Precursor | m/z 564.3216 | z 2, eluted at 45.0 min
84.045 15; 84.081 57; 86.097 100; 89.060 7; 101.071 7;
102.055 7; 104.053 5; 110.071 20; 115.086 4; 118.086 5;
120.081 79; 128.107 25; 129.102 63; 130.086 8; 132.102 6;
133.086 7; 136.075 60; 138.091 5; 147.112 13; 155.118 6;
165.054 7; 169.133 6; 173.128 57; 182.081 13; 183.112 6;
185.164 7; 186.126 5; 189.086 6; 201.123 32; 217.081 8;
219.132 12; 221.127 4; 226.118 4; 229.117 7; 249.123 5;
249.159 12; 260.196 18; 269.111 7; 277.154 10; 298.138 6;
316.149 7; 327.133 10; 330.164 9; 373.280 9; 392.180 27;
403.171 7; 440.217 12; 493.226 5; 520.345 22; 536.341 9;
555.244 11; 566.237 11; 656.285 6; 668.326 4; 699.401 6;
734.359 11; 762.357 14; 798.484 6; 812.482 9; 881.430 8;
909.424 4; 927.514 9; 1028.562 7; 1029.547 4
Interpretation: VTDLYYILK - secure, 99%
Modifications: none
Chemical formula: C55H86N10O15
Error: +1.1 ppm
Backbone bonds with an ion: 8 of 8
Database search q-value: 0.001
Precursor neutral mass: 1126.629 Da
Ions assigned: [(84.081, "imm. K-NH3"), (86.097, "imm. L/I"), (129.102, "y1-H2O+"), (130.086, "y1-NH3+"), (136.075, "imm. Y"), (147.112, "y1+"), (173.128, "a2+"), (183.112, "b2-H2O+"), (201.123, "b2+"), (260.196, "y2+"), (298.138, "b3-H2O+"), (316.149, "b3+"), (330.164, "int. TDL"), (373.280, "y3+"), (392.180, "int. DLY"), (440.217, "int. LYY"), (493.226, "int. TDLY"), (536.341, "y4+"), (555.244, "int. DLYY"), (699.401, "y5+"), (812.482, "y6+"), (927.514, "y7+"), (1028.562, "y8+")]

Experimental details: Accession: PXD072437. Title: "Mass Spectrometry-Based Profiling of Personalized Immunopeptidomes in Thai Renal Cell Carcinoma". The sample under study is from Homo sapiens. Sample details: material: kidney tumour tissue; clinical group: renal cell carcinoma; extract: HLA class I immunopeptides (W6/32 immunoprecipitation); fraction: 6. Keep in mind that nobody digested this sample with a protease before measuring it. Data acquired on Q Exactive HF.